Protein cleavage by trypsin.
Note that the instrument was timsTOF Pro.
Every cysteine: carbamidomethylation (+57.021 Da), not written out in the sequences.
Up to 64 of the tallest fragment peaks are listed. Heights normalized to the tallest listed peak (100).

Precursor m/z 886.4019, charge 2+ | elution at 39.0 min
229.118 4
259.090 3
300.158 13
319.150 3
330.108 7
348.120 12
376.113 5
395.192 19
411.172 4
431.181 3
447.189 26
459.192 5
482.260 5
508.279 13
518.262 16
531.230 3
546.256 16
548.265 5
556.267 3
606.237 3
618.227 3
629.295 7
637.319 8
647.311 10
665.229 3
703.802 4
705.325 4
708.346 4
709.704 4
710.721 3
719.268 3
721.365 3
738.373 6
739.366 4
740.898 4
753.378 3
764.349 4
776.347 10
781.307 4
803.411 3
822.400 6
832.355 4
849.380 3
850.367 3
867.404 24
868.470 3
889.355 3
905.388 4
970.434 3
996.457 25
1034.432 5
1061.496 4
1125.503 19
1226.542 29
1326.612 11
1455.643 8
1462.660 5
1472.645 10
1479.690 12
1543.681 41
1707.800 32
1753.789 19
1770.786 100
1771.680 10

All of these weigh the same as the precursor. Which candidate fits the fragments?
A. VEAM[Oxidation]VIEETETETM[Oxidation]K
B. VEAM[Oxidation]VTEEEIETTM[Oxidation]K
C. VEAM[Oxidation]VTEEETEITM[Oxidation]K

Choose C, VEAM[Oxidation]VTEEETEITM[Oxidation]K. Count the b and y ions that match: 8 for A, 16 for B and 18 for C.

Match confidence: 99%
Peak identities:
- b(2), 229.118
- internal EE, 259.090
- b(3), 300.158
- internal EAM[Oxidation], 348.120
- y(3), 395.192
- b(4), 447.189
- b(5)-CH4SO, 482.260
- y(4), 508.279
- a(5), 518.262
- b(5), 546.256
- b(6)-H2O, 629.295
- y(5), 637.319
- b(6), 647.311
- y(6), 738.373
- b(7), 776.347
- y(7)-CH4SO, 803.411
- y(7), 867.404
- b(8), 905.388
- b(9)-CH4SO, 970.434
- y(8), 996.457
- b(9), 1034.432
- y(9)-CH4SO, 1061.496
- y(9), 1125.503
- y(10), 1226.542
- y(12), 1472.645
- y(13)-CH4SO, 1479.690
- y(13), 1543.681